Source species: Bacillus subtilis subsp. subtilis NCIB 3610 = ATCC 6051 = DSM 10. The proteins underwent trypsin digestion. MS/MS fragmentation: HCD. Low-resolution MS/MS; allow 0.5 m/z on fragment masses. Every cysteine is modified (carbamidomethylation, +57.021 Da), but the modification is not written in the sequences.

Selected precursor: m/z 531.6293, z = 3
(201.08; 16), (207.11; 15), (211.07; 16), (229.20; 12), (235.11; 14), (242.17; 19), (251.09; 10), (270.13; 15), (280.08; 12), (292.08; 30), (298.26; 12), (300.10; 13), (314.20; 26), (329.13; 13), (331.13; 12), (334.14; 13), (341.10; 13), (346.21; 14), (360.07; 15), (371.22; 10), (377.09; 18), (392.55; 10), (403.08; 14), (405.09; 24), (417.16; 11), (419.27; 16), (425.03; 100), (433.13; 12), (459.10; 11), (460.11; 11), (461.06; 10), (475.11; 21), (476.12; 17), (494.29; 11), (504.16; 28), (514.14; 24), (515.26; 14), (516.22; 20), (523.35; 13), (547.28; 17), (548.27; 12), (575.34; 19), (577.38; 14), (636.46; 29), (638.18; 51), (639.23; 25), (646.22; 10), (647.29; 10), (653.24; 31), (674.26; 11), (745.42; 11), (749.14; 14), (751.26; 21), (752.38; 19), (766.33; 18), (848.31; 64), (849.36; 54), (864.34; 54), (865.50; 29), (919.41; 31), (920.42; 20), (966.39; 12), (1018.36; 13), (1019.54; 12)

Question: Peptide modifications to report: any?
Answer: Negative.

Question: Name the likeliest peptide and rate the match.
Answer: GIAYGLVAPLYEQAK - very strong

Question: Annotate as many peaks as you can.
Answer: y(3) = 346.21, a(4) = 377.09, b(4) = 405.09, y(7)²⁺ = 425.03, y(4) = 475.11, y(5) = 638.18, y(5) M+1 = 639.23, b(7) = 674.26, y(6) = 751.26, y(7) = 848.31, y(8) = 919.41, y(8) M+1 = 920.42, y(9) = 1018.36

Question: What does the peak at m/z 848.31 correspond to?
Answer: m/z 848.31 = y(7); the last 7 residues (PLYEQAK), charge 1+.

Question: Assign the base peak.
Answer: mz=425.03; ion=y(7)²⁺; description=the last 7 residues (PLYEQAK), charge 2+